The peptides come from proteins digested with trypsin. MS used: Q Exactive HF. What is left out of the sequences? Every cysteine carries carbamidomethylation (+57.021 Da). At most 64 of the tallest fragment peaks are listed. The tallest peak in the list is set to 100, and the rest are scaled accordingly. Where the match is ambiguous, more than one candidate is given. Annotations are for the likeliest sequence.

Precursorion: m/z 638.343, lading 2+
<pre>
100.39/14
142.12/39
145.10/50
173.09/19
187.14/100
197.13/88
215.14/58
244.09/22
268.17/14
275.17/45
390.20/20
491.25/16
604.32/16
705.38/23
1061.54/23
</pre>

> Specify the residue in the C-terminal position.
Lysine, written K.

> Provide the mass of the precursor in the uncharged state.
In daltons, 1274.671, from (m/z − 1.00728) × 2.

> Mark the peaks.
y3 (275.17), y4 (390.20), y5 (491.25), y6 (604.32), y7 (705.38), y11 (1061.54), b2 (215.14), b2-H2O (197.13), b3-H2O (268.17), a2 (187.14), internal-TA-CO (145.10), internal-TA (173.09), internal-AGD (244.09)

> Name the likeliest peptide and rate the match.
ITAGDLTLTDGAK [near certain, 99%]

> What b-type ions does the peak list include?
b2.

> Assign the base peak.
The peak at m/z 187.14 is assigned to a2, which represents the first 2 residues (IT), charge 1+, minus CO.

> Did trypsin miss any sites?
There are none.

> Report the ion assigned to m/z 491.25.
The peak at m/z 491.25 is the ion y5, which here means the last 5 residues (TDGAK), charge 1+.